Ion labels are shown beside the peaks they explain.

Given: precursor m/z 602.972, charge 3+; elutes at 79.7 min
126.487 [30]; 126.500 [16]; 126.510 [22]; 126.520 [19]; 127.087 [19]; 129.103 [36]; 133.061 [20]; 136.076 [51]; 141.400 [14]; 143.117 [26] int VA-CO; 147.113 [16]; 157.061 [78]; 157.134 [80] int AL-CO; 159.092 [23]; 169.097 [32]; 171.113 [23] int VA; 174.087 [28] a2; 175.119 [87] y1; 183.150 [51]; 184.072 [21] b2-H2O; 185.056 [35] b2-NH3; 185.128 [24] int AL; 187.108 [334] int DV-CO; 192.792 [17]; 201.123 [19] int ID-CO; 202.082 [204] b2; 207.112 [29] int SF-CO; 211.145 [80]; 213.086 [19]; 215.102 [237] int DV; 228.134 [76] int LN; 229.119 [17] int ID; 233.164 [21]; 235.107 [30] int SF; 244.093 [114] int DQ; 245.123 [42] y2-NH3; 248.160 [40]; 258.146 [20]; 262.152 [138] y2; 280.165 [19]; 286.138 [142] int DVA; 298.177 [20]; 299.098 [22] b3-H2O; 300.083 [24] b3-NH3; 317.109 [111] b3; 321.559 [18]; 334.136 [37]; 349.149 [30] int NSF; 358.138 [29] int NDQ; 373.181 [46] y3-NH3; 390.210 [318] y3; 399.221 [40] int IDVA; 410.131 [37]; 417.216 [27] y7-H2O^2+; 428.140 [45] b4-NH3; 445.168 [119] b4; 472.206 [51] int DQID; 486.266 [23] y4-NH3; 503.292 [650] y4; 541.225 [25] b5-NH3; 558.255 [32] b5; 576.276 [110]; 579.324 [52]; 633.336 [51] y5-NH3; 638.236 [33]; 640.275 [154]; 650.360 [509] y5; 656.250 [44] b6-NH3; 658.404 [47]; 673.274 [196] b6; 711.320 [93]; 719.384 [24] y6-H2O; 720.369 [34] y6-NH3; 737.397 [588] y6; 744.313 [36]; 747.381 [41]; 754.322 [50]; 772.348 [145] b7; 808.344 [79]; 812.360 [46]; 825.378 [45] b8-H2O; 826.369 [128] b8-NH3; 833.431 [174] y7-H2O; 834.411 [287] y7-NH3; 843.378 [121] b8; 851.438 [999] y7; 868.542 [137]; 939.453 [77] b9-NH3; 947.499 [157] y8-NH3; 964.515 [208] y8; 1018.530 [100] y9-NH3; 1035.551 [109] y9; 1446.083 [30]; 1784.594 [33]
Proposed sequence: SNDQIDVALNSFLQSR
Confidence in the match: almost certain
Close rivals: -
Formula: C76H123N23O28
Calculated monoisotopic mass: 1805.8908 Da
Source protein: DNA ligase (SMACR_00082, A0A8S8ZKB7)
Taxon: Sordaria macrospora
Measured neutral mass: 1805.894 Da
Order taken from the database: S1-N2

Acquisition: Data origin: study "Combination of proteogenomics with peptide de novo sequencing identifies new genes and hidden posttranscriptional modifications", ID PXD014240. Taxon: Sordaria macrospora. Experimental condition: strain: R19027 (wild type); genotype: wild type; genome: PRJNA391581; material: mycelium; time: 7 days; medium: BMM liquid medium; method: trypsin digestion, pH 8. For digestion, trypsin was used.